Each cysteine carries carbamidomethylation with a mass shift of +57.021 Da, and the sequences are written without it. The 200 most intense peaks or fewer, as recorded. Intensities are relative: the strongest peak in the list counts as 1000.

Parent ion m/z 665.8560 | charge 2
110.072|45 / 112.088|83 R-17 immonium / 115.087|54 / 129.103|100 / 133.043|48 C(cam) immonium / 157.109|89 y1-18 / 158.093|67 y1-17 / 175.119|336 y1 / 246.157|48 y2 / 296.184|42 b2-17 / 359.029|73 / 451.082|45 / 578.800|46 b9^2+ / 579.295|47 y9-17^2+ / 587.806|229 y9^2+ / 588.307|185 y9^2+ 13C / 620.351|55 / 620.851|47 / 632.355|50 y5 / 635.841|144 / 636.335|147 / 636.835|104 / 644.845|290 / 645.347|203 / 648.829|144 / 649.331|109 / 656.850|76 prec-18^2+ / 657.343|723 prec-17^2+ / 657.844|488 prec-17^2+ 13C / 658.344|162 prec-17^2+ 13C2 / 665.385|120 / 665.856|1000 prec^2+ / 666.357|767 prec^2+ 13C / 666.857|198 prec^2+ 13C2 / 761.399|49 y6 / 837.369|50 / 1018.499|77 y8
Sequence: RRQEELCLAR, 0.99
PTMs: only the fixed ones; Theoretical neutral mass: 1329.6936 Da; Share of listed intensity explained: 74%; Bond coverage: 6 of 9; Residues the ladder does not order: Q3-E4, L6-L8

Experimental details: The sample was sourced from Equus caballus. Protease: trypsin. Measurements were performed with Q Exactive as the instrument.